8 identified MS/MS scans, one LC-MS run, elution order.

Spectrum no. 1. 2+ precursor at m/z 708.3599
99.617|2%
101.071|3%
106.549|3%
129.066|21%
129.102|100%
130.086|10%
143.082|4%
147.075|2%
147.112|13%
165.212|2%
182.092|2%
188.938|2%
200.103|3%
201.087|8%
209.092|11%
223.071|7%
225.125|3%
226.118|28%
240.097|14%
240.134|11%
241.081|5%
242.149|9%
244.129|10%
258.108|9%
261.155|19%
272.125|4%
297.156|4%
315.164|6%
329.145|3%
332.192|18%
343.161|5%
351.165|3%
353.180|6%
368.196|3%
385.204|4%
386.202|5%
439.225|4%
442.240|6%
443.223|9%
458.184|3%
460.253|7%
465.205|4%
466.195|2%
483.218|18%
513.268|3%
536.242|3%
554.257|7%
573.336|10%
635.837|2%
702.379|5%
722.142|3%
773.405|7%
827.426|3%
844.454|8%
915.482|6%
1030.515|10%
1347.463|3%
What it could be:
* EQKDAAAELQANK (99%)
What each peak is:
99.617|2% unassigned
101.071|3% immonium Q
106.549|3% unassigned
129.066|21% unassigned
129.102|100% y1-H2O
130.086|10% y1-NH3
143.082|4% int. AA
147.075|2% unassigned
147.112|13% y1
165.212|2% unassigned
182.092|2% unassigned
188.938|2% unassigned
200.103|3% int. QA
201.087|8% int. AE
209.092|11% unassigned
223.071|7% unassigned
225.125|3% unassigned
226.118|28% unassigned
240.097|14% b2-H2O
240.134|11% unassigned
241.081|5% b2-NH3
242.149|9% int. LQ
244.129|10% y2-NH3
258.108|9% b2
261.155|19% y2
272.125|4% int. AAE
297.156|4% unassigned
315.164|6% y3-NH3
329.145|3% int. DAAA
332.192|18% y3
343.161|5% int. AAAE
351.165|3% unassigned
353.180|6% unassigned
368.196|3% b3-H2O
385.204|4% int. AAEL
386.202|5% b3
439.225|4% unassigned
442.240|6% y4-H2O
443.223|9% y4-NH3
458.184|3% unassigned
460.253|7% y4
465.205|4% unassigned
466.195|2% unassigned
483.218|18% b4-H2O
513.268|3% unassigned
536.242|3% unassigned
554.257|7% b5-H2O
573.336|10% y5
635.837|2% unassigned
702.379|5% y6
722.142|3% unassigned
773.405|7% y7
827.426|3% y8-NH3
844.454|8% y8
915.482|6% y9
1030.515|10% y10
1347.463|3% unassigned

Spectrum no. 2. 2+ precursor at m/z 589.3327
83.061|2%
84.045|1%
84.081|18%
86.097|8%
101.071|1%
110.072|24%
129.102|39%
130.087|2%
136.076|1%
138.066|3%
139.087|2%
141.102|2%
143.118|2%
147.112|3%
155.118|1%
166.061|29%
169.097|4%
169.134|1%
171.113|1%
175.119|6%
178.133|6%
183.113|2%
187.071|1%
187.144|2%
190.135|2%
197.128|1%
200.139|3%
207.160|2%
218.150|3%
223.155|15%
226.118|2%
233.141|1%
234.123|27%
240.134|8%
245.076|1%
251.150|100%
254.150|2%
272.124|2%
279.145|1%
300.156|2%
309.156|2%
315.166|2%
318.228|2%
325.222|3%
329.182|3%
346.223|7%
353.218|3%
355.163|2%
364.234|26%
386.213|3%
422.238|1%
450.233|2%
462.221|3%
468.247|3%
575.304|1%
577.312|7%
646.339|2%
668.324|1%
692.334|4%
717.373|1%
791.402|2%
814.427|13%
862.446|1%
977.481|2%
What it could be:
* IHIPAAIDEAK (99%)
What each peak is:
83.061|2% unassigned
84.045|1% immonium E-H2O
84.081|18% immonium K-NH3
86.097|8% immonium L/I
101.071|1% unassigned
110.072|24% immonium H
129.102|39% y1-H2O
130.087|2% y1-NH3
136.076|1% unassigned
138.066|3% unassigned
139.087|2% unassigned
141.102|2% int. PA-CO
143.118|2% unassigned
147.112|3% y1
155.118|1% unassigned
166.061|29% unassigned
169.097|4% int. PA
169.134|1% unassigned
171.113|1% unassigned
175.119|6% unassigned
178.133|6% unassigned
183.113|2% unassigned
187.071|1% unassigned
187.144|2% unassigned
190.135|2% unassigned
197.128|1% unassigned
200.139|3% y2-H2O
207.160|2% unassigned
218.150|3% y2
223.155|15% a2
226.118|2% unassigned
233.141|1% b2-H2O
234.123|27% unassigned
240.134|8% int. PAA
245.076|1% int. DE
251.150|100% b2
254.150|2% unassigned
272.124|2% unassigned
279.145|1% y5-H2O^2
300.156|2% int. AID
309.156|2% unassigned
315.166|2% y6-NH3^2
318.228|2% unassigned
325.222|3% unassigned
329.182|3% y3-H2O
346.223|7% b3-H2O
353.218|3% int. IPAA
355.163|2% unassigned
364.234|26% b3
386.213|3% unassigned
422.238|1% unassigned
450.233|2% unassigned
462.221|3% y4
468.247|3% int. PAAID
575.304|1% y5
577.312|7% unassigned
646.339|2% y6
668.324|1% unassigned
692.334|4% unassigned
717.373|1% y7
791.402|2% unassigned
814.427|13% y8
862.446|1% unassigned
977.481|2% unassigned

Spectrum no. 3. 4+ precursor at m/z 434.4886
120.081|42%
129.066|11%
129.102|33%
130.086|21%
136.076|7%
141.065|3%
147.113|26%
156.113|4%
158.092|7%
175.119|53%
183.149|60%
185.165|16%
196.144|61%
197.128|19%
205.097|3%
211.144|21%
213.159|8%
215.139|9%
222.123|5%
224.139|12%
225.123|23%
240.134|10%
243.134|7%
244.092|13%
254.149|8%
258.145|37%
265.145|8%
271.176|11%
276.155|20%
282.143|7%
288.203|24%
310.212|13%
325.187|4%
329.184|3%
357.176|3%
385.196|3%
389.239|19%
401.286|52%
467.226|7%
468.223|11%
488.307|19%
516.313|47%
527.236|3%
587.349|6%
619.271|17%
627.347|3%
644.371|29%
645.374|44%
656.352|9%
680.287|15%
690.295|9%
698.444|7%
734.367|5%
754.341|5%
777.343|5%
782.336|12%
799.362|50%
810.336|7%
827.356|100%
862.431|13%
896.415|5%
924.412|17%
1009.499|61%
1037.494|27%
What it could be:
* FGAHNYHPLPIVIEK (99%)
What each peak is:
120.081|42% immonium F
129.066|11% unassigned
129.102|33% y1-H2O
130.086|21% y1-NH3
136.076|7% immonium Y
141.065|3% unassigned
147.113|26% y1
156.113|4% unassigned
158.092|7% unassigned
175.119|53% unassigned
183.149|60% unassigned
185.165|16% unassigned
196.144|61% unassigned
197.128|19% unassigned
205.097|3% b2
211.144|21% unassigned
213.159|8% unassigned
215.139|9% unassigned
222.123|5% unassigned
224.139|12% unassigned
225.123|23% unassigned
240.134|10% unassigned
243.134|7% unassigned
244.092|13% unassigned
254.149|8% unassigned
258.145|37% y2-H2O
265.145|8% unassigned
271.176|11% unassigned
276.155|20% y2
282.143|7% unassigned
288.203|24% unassigned
310.212|13% int. PIV
325.187|4% unassigned
329.184|3% unassigned
357.176|3% unassigned
385.196|3% unassigned
389.239|19% y3
401.286|52% unassigned
467.226|7% unassigned
468.223|11% unassigned
488.307|19% y4
516.313|47% unassigned
527.236|3% b5
587.349|6% unassigned
619.271|17% unassigned
627.347|3% unassigned
644.371|29% unassigned
645.374|44% unassigned
656.352|9% unassigned
680.287|15% unassigned
690.295|9% b6
698.444|7% y6
734.367|5% unassigned
754.341|5% unassigned
777.343|5% unassigned
782.336|12% unassigned
799.362|50% a7
810.336|7% b7-NH3
827.356|100% b7
862.431|13% unassigned
896.415|5% a8
924.412|17% b8
1009.499|61% a9
1037.494|27% b9

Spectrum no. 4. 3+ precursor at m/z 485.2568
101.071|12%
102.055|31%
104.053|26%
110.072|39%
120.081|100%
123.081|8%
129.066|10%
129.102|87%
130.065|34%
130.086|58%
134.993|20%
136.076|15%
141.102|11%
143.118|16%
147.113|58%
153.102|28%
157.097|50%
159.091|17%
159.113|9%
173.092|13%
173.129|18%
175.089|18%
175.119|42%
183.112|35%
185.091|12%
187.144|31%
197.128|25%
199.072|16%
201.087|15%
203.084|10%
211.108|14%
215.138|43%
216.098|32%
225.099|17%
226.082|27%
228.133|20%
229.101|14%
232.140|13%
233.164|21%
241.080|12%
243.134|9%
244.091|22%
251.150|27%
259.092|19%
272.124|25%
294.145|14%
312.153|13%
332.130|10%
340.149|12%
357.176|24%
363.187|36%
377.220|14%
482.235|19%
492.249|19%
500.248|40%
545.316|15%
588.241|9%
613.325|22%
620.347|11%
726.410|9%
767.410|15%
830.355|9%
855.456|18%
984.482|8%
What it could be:
* INELEEILHSEK (99%)
What each peak is:
101.071|12% unassigned
102.055|31% immonium E
104.053|26% unassigned
110.072|39% immonium H
120.081|100% unassigned
123.081|8% unassigned
129.066|10% unassigned
129.102|87% y1-H2O
130.065|34% unassigned
130.086|58% y1-NH3
134.993|20% unassigned
136.076|15% unassigned
141.102|11% unassigned
143.118|16% unassigned
147.113|58% y1
153.102|28% unassigned
157.097|50% unassigned
159.091|17% unassigned
159.113|9% unassigned
173.092|13% y3-H2O^2
173.129|18% unassigned
175.089|18% unassigned
175.119|42% unassigned
183.112|35% unassigned
185.091|12% unassigned
187.144|31% unassigned
197.128|25% unassigned
199.072|16% unassigned
201.087|15% unassigned
203.084|10% unassigned
211.108|14% b2-NH3
215.138|43% unassigned
216.098|32% unassigned
225.099|17% unassigned
226.082|27% unassigned
228.133|20% b2
229.101|14% unassigned
232.140|13% unassigned
233.164|21% unassigned
241.080|12% unassigned
243.134|9% unassigned
244.091|22% unassigned
251.150|27% unassigned
259.092|19% unassigned
272.124|25% unassigned
294.145|14% unassigned
312.153|13% unassigned
332.130|10% unassigned
340.149|12% b3-NH3
357.176|24% b3
363.187|36% y3
377.220|14% unassigned
482.235|19% y4-H2O
492.249|19% unassigned
500.248|40% y4
545.316|15% unassigned
588.241|9% unassigned
613.325|22% y5
620.347|11% unassigned
726.410|9% y6
767.410|15% unassigned
830.355|9% unassigned
855.456|18% y7
984.482|8% y8

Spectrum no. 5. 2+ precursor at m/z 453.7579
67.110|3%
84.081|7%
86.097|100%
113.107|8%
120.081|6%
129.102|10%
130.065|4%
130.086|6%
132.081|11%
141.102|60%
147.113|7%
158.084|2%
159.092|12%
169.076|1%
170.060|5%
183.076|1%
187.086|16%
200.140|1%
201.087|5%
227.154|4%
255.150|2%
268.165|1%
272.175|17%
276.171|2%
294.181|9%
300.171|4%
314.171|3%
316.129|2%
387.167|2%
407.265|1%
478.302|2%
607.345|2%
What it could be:
* LWEAIFK (95%)
What each peak is:
67.110|3% unassigned
84.081|7% immonium K-NH3
86.097|100% immonium L/I
113.107|8% unassigned
120.081|6% immonium F
129.102|10% y1-H2O
130.065|4% unassigned
130.086|6% y1-NH3
132.081|11% unassigned
141.102|60% unassigned
147.113|7% y1
158.084|2% unassigned
159.092|12% immonium W
169.076|1% unassigned
170.060|5% unassigned
183.076|1% int. EA-H2O
187.086|16% unassigned
200.140|1% unassigned
201.087|5% int. EA
227.154|4% unassigned
255.150|2% unassigned
268.165|1% unassigned
272.175|17% a2
276.171|2% y2-H2O
294.181|9% y2
300.171|4% b2
314.171|3% int. EAI
316.129|2% int. WE
387.167|2% int. WEA
407.265|1% y3
478.302|2% y4
607.345|2% y5

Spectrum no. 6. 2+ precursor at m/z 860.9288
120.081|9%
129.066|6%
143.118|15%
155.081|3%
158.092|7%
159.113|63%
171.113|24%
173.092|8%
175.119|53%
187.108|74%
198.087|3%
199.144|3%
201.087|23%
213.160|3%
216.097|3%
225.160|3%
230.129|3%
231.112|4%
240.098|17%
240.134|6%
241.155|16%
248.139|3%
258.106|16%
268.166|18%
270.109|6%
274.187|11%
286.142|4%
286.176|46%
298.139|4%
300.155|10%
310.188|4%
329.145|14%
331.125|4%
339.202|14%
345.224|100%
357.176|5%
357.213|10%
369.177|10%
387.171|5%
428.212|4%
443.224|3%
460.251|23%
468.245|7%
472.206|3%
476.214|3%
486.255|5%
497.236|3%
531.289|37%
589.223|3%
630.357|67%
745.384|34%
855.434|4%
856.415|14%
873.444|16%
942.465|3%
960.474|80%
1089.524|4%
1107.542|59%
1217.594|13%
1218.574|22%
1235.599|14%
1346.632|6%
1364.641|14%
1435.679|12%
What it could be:
* SVVAEQFSQDVADAVR (99%)
What each peak is:
120.081|9% immonium F
129.066|6% unassigned
143.118|15% int. VA-CO
155.081|3% unassigned
158.092|7% y1-NH3
159.113|63% a2
171.113|24% int. VA
173.092|8% int. AE-CO
175.119|53% y1
187.108|74% b2
198.087|3% int. SQ-H2O
199.144|3% int. VV
201.087|23% int. AE
213.160|3% unassigned
216.097|3% int. SQ
225.160|3% unassigned
230.129|3% unassigned
231.112|4% unassigned
240.098|17% int. EQ-H2O
240.134|6% unassigned
241.155|16% unassigned
248.139|3% unassigned
258.106|16% int. EQ
268.166|18% b3-H2O
270.109|6% unassigned
274.187|11% y2
286.142|4% int. DVA
286.176|46% b3
298.139|4% unassigned
300.155|10% int. VAE
310.188|4% unassigned
329.145|14% int. AEQ
331.125|4% int. SQD
339.202|14% b4-H2O
345.224|100% y3
357.176|5% int. VADA
357.213|10% b4
369.177|10% unassigned
387.171|5% unassigned
428.212|4% int. VAEQ
443.224|3% y4-NH3
460.251|23% y4
468.245|7% b5-H2O
472.206|3% unassigned
476.214|3% int. AEQF
486.255|5% b5
497.236|3% unassigned
531.289|37% y5
589.223|3% unassigned
630.357|67% y6
745.384|34% y7
855.434|4% y8-H2O
856.415|14% y8-NH3
873.444|16% y8
942.465|3% y9-H2O
960.474|80% y9
1089.524|4% y10-H2O
1107.542|59% y10
1217.594|13% y11-H2O
1218.574|22% y11-NH3
1235.599|14% y11
1346.632|6% y12-H2O
1364.641|14% y12
1435.679|12% y13

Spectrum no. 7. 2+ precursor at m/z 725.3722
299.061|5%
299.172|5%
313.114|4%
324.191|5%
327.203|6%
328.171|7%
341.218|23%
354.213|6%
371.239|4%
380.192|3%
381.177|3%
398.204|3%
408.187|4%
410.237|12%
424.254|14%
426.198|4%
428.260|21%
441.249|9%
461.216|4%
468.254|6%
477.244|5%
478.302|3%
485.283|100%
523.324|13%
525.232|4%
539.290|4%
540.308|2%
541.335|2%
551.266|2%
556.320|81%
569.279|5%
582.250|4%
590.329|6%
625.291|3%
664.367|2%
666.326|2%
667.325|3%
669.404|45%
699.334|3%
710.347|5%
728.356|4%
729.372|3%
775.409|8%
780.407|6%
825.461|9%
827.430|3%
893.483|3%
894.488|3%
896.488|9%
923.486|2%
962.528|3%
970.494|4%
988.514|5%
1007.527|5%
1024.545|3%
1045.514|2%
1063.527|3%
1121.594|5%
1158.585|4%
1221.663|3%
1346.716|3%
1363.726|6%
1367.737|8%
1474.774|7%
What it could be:
* [-17.0265]-QNSLQAGDLVFFK (90%)
What each peak is:
299.061|5% unassigned
299.172|5% unassigned
313.114|4% b3
324.191|5% unassigned
327.203|6% unassigned
328.171|7% unassigned
341.218|23% unassigned
354.213|6% unassigned
371.239|4% unassigned
380.192|3% unassigned
381.177|3% unassigned
398.204|3% a4
408.187|4% b4-H2O
410.237|12% unassigned
424.254|14% unassigned
426.198|4% b4
428.260|21% unassigned
441.249|9% y3
461.216|4% unassigned
468.254|6% unassigned
477.244|5% unassigned
478.302|3% unassigned
485.283|100% unassigned
523.324|13% unassigned
525.232|4% unassigned
539.290|4% unassigned
540.308|2% unassigned
541.335|2% unassigned
551.266|2% unassigned
556.320|81% unassigned
569.279|5% unassigned
582.250|4% unassigned
590.329|6% unassigned
625.291|3% b6
664.367|2% unassigned
666.326|2% unassigned
667.325|3% unassigned
669.404|45% unassigned
699.334|3% unassigned
710.347|5% unassigned
728.356|4% unassigned
729.372|3% unassigned
775.409|8% unassigned
780.407|6% unassigned
825.461|9% unassigned
827.430|3% unassigned
893.483|3% unassigned
894.488|3% unassigned
896.488|9% y8
923.486|2% unassigned
962.528|3% unassigned
970.494|4% unassigned
988.514|5% unassigned
1007.527|5% y9-NH3
1024.545|3% y9
1045.514|2% unassigned
1063.527|3% unassigned
1121.594|5% unassigned
1158.585|4% unassigned
1221.663|3% unassigned
1346.716|3% unassigned
1363.726|6% unassigned
1367.737|8% unassigned
1474.774|7% unassigned

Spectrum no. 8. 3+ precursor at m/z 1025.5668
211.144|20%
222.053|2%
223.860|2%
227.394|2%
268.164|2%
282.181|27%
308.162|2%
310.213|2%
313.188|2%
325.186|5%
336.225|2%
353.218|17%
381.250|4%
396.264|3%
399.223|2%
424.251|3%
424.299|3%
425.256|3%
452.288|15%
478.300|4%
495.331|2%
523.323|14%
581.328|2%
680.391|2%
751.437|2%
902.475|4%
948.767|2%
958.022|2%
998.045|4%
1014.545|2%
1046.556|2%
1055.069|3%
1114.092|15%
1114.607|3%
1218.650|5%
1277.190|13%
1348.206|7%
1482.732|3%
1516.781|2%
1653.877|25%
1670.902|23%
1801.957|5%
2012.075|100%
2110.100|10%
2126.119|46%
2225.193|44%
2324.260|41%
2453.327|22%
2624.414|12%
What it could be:
* VAPIAAVEVVNPLMPATVEAALLTQMNRR (90%)
What each peak is:
211.144|20% int. PI
222.053|2% unassigned
223.860|2% unassigned
227.394|2% unassigned
268.164|2% b3
282.181|27% int. API
308.162|2% unassigned
310.213|2% unassigned
313.188|2% int. VVN
325.186|5% int. NPL
336.225|2% unassigned
353.218|17% int. APIA
381.250|4% b4
396.264|3% unassigned
399.223|2% int. AVEV
424.251|3% unassigned
424.299|3% unassigned
425.256|3% unassigned
452.288|15% b5
478.300|4% unassigned
495.331|2% a6
523.323|14% b6
581.328|2% int. PIAAVE
680.391|2% unassigned
751.437|2% b8
902.475|4% unassigned
948.767|2% unassigned
958.022|2% y17^2
998.045|4% y18-NH3^2
1014.545|2% y8-NH3
1046.556|2% unassigned
1055.069|3% y19-NH3^2
1114.092|15% unassigned
1114.607|3% unassigned
1218.650|5% y22-NH3^2
1277.190|13% unassigned
1348.206|7% unassigned
1482.732|3% unassigned
1516.781|2% unassigned
1653.877|25% y15-NH3
1670.902|23% y15
1801.957|5% y16
2012.075|100% y18
2110.100|10% unassigned
2126.119|46% y19
2225.193|44% y20
2324.260|41% y21
2453.327|22% y22
2624.414|12% unassigned

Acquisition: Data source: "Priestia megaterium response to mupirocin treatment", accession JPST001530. The biological source of the sample is Priestia megaterium NBRC 15308 = ATCC 14581. Sample details: strain: NBRC 15308 (ATCC 14581). Digest: trypsin. MS instrument: Q Exactive.